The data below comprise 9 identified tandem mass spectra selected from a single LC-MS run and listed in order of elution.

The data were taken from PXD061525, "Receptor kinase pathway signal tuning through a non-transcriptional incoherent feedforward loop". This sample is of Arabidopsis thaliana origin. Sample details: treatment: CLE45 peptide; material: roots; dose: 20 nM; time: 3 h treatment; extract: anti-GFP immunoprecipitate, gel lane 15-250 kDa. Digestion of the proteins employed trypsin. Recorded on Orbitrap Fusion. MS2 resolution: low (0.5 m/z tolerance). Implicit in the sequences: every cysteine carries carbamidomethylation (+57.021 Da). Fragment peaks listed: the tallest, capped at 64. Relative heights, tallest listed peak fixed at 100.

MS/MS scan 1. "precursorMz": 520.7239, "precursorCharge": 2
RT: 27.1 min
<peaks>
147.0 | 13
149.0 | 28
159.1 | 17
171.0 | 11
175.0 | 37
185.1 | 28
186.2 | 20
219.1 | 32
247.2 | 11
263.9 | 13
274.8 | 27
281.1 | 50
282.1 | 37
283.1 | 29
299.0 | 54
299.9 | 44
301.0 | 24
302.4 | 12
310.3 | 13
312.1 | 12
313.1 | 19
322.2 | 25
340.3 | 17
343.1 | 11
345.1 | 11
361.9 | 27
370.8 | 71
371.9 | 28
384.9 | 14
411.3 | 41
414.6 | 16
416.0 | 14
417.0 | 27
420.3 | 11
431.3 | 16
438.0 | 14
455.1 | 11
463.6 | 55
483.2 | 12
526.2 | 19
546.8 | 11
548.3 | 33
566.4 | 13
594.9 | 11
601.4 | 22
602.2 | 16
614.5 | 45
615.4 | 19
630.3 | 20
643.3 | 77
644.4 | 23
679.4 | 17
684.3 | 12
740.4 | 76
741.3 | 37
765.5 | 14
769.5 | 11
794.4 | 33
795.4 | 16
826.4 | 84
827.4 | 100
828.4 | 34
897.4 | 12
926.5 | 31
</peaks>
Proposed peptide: DMDMHVHR (99%)
Theoretical neutral mass: 1039.4328 Da; Measured neutral mass: 1039.433 Da
Peak identities: 175.0 = y1+, 219.1 = a2+, 247.2 = b2+, 274.8 = y4++, 312.1 = y2+, 340.3 = y5++, 411.3 = y3+, 548.3 = y4+, 630.3 = b5+, 679.4 = y5+, 794.4 = y6+, 795.4 = y6+ 13C

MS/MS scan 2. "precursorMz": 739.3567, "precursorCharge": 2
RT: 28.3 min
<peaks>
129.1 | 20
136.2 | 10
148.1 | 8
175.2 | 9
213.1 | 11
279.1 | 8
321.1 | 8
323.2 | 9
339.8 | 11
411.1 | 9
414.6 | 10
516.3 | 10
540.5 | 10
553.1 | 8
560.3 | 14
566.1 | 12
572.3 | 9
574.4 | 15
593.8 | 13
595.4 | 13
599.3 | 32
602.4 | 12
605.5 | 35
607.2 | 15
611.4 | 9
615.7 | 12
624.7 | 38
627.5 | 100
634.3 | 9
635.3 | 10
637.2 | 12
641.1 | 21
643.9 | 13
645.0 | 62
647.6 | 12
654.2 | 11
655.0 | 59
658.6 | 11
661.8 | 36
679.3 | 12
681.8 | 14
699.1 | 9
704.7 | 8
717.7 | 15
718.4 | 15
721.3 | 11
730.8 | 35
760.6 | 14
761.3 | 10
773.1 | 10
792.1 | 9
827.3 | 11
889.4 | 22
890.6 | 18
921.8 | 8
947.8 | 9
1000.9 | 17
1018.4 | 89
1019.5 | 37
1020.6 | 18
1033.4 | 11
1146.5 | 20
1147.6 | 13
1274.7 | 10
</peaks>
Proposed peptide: TETKEEEDELVR (99%)
Theoretical neutral mass: 1476.6944 Da; Measured neutral mass: 1476.699 Da
Peak identities: 175.2 = y1+, 213.1 = b2-H2O+, 516.3 = y4+, 572.3 = b5-NH3+, 624.7 = y10++, 718.4 = b6+, 730.8 = prec-H2O++, 889.4 = y7+, 1018.4 = y8+, 1019.5 = y8+ 13C, 1146.5 = y9+, 1147.6 = y9+ 13C

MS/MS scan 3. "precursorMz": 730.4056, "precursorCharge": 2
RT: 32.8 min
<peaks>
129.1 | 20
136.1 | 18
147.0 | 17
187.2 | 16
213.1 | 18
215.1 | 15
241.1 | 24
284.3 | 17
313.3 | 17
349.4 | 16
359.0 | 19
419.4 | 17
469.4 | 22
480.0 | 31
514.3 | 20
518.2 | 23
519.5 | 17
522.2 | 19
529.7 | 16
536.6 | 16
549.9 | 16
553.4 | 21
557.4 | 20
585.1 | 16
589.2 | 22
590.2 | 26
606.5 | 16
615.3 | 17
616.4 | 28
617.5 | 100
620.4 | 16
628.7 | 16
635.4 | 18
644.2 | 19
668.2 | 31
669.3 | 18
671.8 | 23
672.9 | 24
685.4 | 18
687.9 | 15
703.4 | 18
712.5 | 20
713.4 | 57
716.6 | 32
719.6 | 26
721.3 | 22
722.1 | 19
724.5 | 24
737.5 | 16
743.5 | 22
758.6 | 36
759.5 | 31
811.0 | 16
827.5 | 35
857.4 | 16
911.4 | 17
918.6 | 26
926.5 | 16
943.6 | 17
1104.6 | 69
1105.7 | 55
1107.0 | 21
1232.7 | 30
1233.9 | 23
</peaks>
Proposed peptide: VQKGEELSVIETK (90%)
Theoretical neutral mass: 1458.7930 Da; Measured neutral mass: 1458.797 Da
Peak identities: 129.1 = y1-H2O+, 147.0 = y1+, 514.3 = a5+, 589.2 = y5+, 918.6 = y8+, 1104.6 = y10+, 1105.7 = y10+ 13C, 1232.7 = y11+, 1233.9 = y11+ 13C

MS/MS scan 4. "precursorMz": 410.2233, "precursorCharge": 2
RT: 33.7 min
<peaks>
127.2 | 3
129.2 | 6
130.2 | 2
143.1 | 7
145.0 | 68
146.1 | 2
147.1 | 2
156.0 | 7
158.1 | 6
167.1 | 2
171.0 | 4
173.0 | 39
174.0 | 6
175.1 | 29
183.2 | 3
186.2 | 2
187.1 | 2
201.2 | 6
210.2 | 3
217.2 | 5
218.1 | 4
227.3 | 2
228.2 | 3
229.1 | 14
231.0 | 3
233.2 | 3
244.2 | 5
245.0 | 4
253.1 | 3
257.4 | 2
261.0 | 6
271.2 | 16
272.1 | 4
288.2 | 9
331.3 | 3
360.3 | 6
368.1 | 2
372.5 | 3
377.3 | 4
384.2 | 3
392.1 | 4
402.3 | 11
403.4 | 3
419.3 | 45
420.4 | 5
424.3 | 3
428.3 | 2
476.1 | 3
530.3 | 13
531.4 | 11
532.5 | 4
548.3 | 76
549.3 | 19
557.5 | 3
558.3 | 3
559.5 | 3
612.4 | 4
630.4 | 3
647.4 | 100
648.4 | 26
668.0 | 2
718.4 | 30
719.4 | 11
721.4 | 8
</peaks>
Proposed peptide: TAVEMLR (99%)
Theoretical neutral mass: 818.4320 Da; Measured neutral mass: 818.432 Da
Peak identities: 145.0 = a2+, 158.1 = y1-NH3+, 173.0 = b2+, 175.1 = y1+, 244.2 = a3+, 271.2 = y2-NH3+, 288.2 = y2+, 419.3 = y3+, 420.4 = y3+ 13C, 530.3 = y4-H2O+, 548.3 = y4+, 549.3 = y4+ 13C, 630.4 = y5-NH3+, 647.4 = y5+, 648.4 = y5+ 13C, 718.4 = y6+, 719.4 = y6+ 13C

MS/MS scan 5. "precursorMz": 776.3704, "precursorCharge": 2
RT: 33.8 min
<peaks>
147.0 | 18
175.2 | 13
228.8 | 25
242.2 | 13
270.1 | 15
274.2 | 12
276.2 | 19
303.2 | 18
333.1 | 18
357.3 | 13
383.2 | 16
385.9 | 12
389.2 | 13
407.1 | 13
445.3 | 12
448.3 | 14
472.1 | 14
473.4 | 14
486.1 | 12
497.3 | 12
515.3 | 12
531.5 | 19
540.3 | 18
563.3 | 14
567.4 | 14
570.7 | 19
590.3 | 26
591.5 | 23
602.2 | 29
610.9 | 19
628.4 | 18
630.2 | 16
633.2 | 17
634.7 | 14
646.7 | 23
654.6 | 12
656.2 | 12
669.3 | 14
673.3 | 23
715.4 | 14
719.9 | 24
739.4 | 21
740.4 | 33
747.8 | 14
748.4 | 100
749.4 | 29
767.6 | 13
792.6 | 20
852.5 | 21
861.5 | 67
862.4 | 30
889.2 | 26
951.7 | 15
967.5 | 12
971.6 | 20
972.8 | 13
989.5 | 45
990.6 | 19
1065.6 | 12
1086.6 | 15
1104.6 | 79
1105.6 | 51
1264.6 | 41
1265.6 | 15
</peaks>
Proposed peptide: SSLCDGALGTTNVEK (99%)
Theoretical neutral mass: 1550.7246 Da; Measured neutral mass: 1550.726 Da
Peak identities: 147.0 = y1+ or a2+, 175.2 = b2+, 270.1 = b3-H2O+, 276.2 = y2+, 357.3 = y3-H2O+, 448.3 = b4+, 563.3 = b5+, 590.3 = y5+, 602.2 = b6-H2O+, 673.3 = b7-H2O+, 748.4 = y7+, 749.4 = y7+ 13C, 767.6 = prec-H2O++, 861.5 = y8+, 862.4 = y8+ 13C, 989.5 = y10+, 990.6 = y10+ 13C, 1086.6 = y11-H2O+, 1104.6 = y11+, 1105.6 = y11+ 13C, 1264.6 = y12+, 1265.6 = y12+ 13C

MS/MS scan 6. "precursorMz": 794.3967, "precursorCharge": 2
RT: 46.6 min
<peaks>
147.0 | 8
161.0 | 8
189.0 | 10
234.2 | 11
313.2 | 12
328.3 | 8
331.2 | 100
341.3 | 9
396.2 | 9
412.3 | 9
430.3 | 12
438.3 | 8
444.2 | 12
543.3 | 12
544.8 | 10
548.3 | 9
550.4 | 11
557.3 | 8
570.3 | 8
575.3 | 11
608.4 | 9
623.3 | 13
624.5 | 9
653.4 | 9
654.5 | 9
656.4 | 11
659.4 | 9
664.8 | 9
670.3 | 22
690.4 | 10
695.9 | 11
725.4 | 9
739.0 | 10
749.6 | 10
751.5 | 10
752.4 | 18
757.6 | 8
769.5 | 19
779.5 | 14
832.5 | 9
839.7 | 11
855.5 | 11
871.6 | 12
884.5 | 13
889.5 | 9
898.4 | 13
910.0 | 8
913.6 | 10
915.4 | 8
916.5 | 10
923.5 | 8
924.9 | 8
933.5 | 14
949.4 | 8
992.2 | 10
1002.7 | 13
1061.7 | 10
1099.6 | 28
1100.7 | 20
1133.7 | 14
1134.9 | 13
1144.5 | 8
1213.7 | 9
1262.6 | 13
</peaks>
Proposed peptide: GMADNPMNTILVPSK (99%)
Theoretical neutral mass: 1586.7796 Da; Measured neutral mass: 1586.779 Da
Peak identities: 147.0 = y1+, 161.0 = a2+, 189.0 = b2+, 234.2 = y2+, 313.2 = y3-H2O+, 331.2 = y3+, 412.3 = y4-H2O+, 430.3 = y4+, 543.3 = y5+, 550.4 = y10++, 656.4 = y6+, 757.6 = y7+, 871.6 = y8+, 915.4 = b9-NH3+, 1002.7 = y9+, 1099.6 = y10+, 1100.7 = y10+ 13C, 1213.7 = y11+

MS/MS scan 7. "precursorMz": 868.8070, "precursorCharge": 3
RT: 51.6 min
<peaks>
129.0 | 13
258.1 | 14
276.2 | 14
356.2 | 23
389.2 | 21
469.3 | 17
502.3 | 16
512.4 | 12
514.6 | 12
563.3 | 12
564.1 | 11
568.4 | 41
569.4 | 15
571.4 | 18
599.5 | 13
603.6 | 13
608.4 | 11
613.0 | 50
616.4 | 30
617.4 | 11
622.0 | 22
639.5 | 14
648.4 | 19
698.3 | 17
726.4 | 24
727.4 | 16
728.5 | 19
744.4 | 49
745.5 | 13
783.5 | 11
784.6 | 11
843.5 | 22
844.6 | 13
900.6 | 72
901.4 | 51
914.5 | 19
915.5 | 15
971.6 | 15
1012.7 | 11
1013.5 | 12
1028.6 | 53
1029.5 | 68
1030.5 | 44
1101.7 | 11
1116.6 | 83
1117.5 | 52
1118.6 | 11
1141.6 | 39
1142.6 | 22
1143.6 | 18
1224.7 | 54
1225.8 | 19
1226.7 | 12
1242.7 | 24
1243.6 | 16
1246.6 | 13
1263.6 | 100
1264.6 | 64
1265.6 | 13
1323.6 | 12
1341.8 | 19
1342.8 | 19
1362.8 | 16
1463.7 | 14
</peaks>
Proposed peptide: KAGVLVGTGMGGLTVFSEGVQNLIEK (99%)
Theoretical neutral mass: 2603.3993 Da; Measured neutral mass: 2603.399 Da
Peak identities: 129.0 = b3++ or y1-H2O+, 258.1 = y2-H2O+, 276.2 = y2+, 356.2 = b4+, 389.2 = y3+, 469.3 = b5+, 502.3 = y4+, 568.4 = b6+, 569.4 = b6+ 13C, 571.4 = b13++, 608.4 = b7-NH3+, 613.0 = b14-H2O++, 616.4 = y5+, 617.4 = y5+ 13C, 622.0 = b14++, 726.4 = b8+, 744.4 = y6+, 745.5 = y6+ 13C, 783.5 = b9+, 843.5 = y7+, 844.6 = y7+ 13C, 900.6 = y8+, 901.4 = y8+ 13C, 914.5 = b10+, 971.6 = b11+, 1028.6 = b12+, 1029.5 = y9+, 1030.5 = y9+ 13C, 1116.6 = y10+, 1117.5 = y10+ 13C, 1141.6 = b13+, 1142.6 = b13+ 13C, 1224.7 = b14-H2O+, 1225.8 = b14-H2O+ 13C, 1242.7 = b14+, 1243.6 = b14+ 13C, 1246.6 = y11-NH3+, 1263.6 = y11+, 1264.6 = y11+ 13C, 1341.8 = b15+, 1342.8 = b15+ 13C, 1362.8 = y12+, 1463.7 = y13+

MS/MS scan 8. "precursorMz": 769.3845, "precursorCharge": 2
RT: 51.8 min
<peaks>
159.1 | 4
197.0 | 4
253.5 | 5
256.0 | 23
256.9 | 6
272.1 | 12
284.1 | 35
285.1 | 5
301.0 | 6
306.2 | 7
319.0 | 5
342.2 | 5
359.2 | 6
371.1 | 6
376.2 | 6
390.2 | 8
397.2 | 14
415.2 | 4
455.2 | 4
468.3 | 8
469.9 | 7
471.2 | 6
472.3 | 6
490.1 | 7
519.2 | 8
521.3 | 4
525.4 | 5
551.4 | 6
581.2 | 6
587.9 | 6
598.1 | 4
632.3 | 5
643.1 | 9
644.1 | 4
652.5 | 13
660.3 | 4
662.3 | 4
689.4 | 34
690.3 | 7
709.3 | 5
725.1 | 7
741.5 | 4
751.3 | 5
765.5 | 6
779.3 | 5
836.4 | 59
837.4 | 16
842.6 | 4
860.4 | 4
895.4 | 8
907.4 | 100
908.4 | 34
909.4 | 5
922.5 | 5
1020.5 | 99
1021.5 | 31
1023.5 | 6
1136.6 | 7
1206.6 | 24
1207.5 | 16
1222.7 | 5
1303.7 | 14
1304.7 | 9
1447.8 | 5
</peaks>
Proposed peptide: FSPWLAFGCISPR (99%)
Theoretical neutral mass: 1536.7548 Da; Measured neutral mass: 1536.754 Da
Peak identities: 159.1 = immonium W, 272.1 = y2+, 342.2 = y3-NH3+, 359.2 = y3+, 455.2 = y4-NH3+, 472.3 = y4+, 632.3 = y5+, 652.5 = y11++, 689.4 = y6+, 690.3 = y6+ 13C, 836.4 = y7+, 837.4 = y7+ 13C, 907.4 = y8+, 908.4 = y8+ 13C, 1020.5 = y9+, 1021.5 = y9+ 13C, 1206.6 = y10+, 1207.5 = y10+ 13C, 1303.7 = y11+, 1304.7 = y11+ 13C

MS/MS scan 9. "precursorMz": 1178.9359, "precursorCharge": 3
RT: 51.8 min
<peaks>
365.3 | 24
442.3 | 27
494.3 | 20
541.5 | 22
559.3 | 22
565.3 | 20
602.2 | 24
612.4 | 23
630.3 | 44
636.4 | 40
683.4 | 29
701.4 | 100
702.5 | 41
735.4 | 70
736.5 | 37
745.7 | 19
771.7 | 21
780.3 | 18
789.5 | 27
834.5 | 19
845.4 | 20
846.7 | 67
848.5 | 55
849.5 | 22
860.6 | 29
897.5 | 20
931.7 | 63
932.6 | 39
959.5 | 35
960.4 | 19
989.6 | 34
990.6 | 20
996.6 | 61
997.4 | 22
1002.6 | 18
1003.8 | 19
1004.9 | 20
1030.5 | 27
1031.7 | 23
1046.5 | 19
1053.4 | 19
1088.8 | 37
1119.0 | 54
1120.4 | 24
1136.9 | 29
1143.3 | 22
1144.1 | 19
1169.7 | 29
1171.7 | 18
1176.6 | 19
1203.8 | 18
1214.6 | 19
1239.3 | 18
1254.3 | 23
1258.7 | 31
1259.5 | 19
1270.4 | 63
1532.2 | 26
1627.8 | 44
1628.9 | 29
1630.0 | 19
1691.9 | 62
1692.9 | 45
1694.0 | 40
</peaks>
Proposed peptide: SGDEAVAAPVVPPVAEAAVIPEDM(ox)DVSTALELTVR (90%)
Theoretical neutral mass: 3533.7811 Da; Measured neutral mass: 3533.786 Da
Peak identities: 442.3 = b5-H2O+, 559.3 = b6+, 612.4 = b7-H2O+, 630.3 = b7+, 683.4 = b8-H2O+, 701.4 = b8+, 702.5 = b8+ 13C, 846.7 = y15++, 897.5 = b10+, 989.6 = y9+, 990.6 = y9+ 13C, 996.6 = b11+, 997.4 = b11+ 13C, 1088.8 = y10+, 1203.8 = y11+, 1270.4 = y24++, 1691.9 = y15+, 1692.9 = y15+ 13C